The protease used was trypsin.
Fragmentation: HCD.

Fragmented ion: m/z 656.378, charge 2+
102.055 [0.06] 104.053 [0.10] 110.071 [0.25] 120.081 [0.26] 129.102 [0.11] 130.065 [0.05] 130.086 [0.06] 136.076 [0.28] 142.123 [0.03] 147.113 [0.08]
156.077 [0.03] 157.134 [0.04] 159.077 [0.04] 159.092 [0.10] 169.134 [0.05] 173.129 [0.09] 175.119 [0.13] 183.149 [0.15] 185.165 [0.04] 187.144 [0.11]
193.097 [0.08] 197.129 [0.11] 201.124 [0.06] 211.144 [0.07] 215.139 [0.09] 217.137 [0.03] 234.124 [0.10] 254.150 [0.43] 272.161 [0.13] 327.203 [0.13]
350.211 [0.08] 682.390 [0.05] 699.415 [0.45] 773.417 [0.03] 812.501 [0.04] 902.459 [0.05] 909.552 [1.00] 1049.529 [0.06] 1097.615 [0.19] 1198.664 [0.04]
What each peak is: 104.053: immonium M; 159.077: int(TG); 173.129: int(SL-CO); 175.119: y1; 183.149: int(PI-CO); 187.144: a2; 197.129: b2-H2O; 201.124: int(SL); 211.144: int(PI); 215.139: b2; 254.150: b3-H2O; 272.161: b3; 350.211: y6^2+; 682.390: y6-NH3; 699.415: y6; 812.501: y7; 909.552: y8; 1097.615: y10; 1198.664: y11
Interpretation: LTGMPIPLNSLR (leaning) / LTGMPIPINSLR (doubtful)
I/L variants: identical fragment masses.
Measured neutral mass: 1310.741 Da